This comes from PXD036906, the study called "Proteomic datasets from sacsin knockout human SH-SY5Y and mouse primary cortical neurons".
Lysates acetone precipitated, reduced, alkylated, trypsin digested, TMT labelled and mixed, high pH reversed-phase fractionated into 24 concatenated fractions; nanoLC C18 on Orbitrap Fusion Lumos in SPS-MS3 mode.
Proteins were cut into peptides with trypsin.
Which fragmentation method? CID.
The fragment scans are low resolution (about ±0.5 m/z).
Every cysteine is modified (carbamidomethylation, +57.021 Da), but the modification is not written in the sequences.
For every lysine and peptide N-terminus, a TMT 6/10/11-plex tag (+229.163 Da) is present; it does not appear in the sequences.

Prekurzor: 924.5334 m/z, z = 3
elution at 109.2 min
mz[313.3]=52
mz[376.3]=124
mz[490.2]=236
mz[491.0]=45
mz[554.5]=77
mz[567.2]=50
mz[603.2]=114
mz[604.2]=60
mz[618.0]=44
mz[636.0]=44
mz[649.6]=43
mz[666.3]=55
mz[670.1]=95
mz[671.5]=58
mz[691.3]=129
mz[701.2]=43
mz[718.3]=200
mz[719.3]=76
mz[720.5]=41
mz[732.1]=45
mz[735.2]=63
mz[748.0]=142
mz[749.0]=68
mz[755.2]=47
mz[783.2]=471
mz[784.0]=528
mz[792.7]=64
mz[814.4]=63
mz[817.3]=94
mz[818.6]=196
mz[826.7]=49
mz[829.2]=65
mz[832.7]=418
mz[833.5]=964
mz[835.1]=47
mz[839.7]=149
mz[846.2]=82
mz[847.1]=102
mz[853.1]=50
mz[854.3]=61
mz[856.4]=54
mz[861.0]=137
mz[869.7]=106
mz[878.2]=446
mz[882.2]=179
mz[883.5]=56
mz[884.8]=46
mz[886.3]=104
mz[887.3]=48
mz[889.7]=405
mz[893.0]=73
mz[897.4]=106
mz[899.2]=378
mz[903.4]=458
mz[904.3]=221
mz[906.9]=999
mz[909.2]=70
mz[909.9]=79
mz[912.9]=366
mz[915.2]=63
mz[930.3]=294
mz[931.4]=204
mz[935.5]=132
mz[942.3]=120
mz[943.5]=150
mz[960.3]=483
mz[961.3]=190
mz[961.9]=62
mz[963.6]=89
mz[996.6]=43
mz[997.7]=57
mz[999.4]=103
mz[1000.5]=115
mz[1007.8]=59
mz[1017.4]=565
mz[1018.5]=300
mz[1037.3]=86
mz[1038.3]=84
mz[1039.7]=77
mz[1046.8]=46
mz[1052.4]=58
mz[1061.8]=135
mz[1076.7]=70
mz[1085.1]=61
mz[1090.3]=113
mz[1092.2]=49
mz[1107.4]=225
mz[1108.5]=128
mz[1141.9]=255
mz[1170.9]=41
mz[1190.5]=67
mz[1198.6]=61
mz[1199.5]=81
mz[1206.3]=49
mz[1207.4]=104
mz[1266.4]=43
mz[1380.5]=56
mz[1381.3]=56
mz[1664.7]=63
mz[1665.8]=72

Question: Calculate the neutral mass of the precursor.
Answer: 2770.578 Da, calculated as (m/z − 1.00728) × 3.

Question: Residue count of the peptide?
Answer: Peptide length = 24 residues.

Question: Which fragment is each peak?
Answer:
mz,ion
376.3,y1
490.2,y2
603.2,y3
718.3,y4
846.2,y5
903.4,y6
960.3,y7
1107.4,y8
878.2,y15++
670.1,b6
817.3,b7
930.3,b8
1017.4,b9
691.3,b13++
748.0,b14++
783.2,b15++
1664.7,b16
833.5,b16++
906.9,b17++
935.5,b18++
963.6,b19++
1085.1,b21++
1198.6,b23++
886.3,y6-NH3
942.3,y7-H2O
943.5,y7-NH3
1090.3,y8-NH3
999.4,b9-H2O
897.4,b17-H2O++
1141.9,b22++ or y21-H2O++
604.2,y3 M+1
719.3,y4 M+1
887.3,y6-NH3 M+1
904.3,y6 M+1
931.4,b8 M+1
961.3,y7 M+1
1018.5,b9 M+1
1108.5,y8 M+1
1665.8,b16 M+1

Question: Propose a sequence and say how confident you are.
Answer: IGAAGAFLSPPGLLAVFGGQDLNK
Reliability: 99%

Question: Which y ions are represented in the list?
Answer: y1, y2, y3, y4, y5, y6, y7, y8 and y15.